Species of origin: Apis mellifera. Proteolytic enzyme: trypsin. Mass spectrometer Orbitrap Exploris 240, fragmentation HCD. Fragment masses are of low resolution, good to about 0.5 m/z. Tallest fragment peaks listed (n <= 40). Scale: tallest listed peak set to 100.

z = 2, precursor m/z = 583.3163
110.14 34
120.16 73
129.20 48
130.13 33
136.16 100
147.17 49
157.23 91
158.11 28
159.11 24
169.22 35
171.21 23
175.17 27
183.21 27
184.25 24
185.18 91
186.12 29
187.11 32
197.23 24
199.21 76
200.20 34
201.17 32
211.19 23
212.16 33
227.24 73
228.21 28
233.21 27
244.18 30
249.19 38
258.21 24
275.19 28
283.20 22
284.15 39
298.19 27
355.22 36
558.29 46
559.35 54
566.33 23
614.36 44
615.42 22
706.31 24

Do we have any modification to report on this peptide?
No, none.

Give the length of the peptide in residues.
A total of 10 residues.

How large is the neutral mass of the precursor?
Neutral mass = 2 × (m/z − 1.00728) = 1164.618 Da.

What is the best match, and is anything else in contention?
1. ALLYFPADQK - 99%

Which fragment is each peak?
120.16 F immonium
129.20 y1-H2O
136.16 Y immonium
147.17 y1
157.23 a2
185.18 b2
258.21 y2-NH3
275.19 y2
298.19 b3
558.29 y5

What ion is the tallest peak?
m/z 136.16 is assigned as Y immonium, that is, the immonium ion of tyrosine.

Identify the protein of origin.
GPI transamidase component PIG-S isoform X1 (LOC413664, A0A7M7MM16), residues 501 to 510.

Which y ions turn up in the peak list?
y1, y2 and y5.

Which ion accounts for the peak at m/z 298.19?
mz=298.19; ion=b3; description=the first 3 residues (ALL), charge 1+